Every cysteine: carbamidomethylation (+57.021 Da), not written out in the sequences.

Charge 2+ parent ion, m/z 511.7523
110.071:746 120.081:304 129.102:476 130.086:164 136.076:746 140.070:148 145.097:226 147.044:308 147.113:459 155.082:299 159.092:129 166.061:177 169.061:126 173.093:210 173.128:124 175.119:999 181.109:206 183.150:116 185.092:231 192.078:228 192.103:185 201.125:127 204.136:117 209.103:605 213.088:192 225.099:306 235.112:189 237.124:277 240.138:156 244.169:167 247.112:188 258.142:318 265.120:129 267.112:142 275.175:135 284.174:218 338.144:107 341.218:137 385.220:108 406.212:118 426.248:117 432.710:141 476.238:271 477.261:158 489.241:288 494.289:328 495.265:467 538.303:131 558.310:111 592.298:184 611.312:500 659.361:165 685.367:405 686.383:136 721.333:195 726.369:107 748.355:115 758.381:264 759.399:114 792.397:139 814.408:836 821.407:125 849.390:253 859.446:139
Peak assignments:
110.071 Imm-H
120.081 Imm-F
129.102 y1-H2O
130.086 y1-NH3
136.076 Imm-Y
147.113 y1
237.124 a2
247.112 b2-H2O
265.120 b2
284.174 y2
611.312 y5
721.333 b6-H2O
758.381 y6
859.446 y7
Best hit: YTFPTEHK [98%]
Mods: none
Molecular formula: C48H67N11O14
Share of listed intensity explained: 30%
Bonds covered: 5 of 7
Residues the ladder does not order: P4-E6

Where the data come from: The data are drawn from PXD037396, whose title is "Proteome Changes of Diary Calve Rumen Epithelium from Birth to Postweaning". The sample material stems from Bos taurus. Conditions of this sample: strain: Holstein; material: rumen epithelium. The digestion used trypsin. MS2 spectra: HCD, acquired on Q Exactive HF.